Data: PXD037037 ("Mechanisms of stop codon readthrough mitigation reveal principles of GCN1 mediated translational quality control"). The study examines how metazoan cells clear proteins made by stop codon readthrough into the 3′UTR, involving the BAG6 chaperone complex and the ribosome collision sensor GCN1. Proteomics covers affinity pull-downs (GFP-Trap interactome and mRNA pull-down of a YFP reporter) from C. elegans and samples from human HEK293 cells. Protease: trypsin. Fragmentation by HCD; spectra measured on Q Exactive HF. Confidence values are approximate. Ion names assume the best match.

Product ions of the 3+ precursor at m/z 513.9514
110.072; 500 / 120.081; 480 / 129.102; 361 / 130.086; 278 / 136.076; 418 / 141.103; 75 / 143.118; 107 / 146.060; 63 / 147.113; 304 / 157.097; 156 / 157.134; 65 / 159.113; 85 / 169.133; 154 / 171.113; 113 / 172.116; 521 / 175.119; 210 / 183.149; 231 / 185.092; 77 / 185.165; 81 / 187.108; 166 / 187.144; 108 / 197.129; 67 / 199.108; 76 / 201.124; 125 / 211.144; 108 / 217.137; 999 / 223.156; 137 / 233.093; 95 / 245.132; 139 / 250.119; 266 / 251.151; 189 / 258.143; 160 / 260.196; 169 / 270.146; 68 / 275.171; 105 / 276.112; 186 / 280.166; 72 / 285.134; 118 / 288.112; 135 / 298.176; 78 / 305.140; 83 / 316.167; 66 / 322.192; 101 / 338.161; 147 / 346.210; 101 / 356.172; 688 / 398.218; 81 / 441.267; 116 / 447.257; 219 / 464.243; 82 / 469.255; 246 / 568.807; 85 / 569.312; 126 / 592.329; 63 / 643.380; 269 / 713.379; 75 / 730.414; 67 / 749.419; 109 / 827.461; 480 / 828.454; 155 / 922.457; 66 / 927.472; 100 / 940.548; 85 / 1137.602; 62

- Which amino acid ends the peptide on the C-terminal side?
  K (lysine).

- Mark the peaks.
  147.113 → y1
275.171 → y2
346.210 → y3
447.257 → y4
643.380 → y6
322.192 → y6^2+
730.414 → y7
827.461 → y8
940.548 → y9
245.132 → b2
316.167 → b3
713.379 → b6
129.102 → y1-H2O
130.086 → y1-NH3
258.143 → y2-NH3
217.137 → a2
280.166 → int. LPS-H2O
298.176 → int. LPS
356.172 → int. AFH
398.218 → int. FHL
469.255 → int. IAFH
110.072 → H immonium
120.081 → F immonium

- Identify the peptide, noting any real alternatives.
  1. MIAFHLPSPVTAQK (prob. 99%)

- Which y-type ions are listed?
  y1, y2, y3, y4, y6, y7, y8 and y9.

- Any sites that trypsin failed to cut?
  It has none.

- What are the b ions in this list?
  b2, b3 and b6.

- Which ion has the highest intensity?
  At m/z 217.137: a2, corresponding to the first 2 residues (MI), charge 1+, minus CO.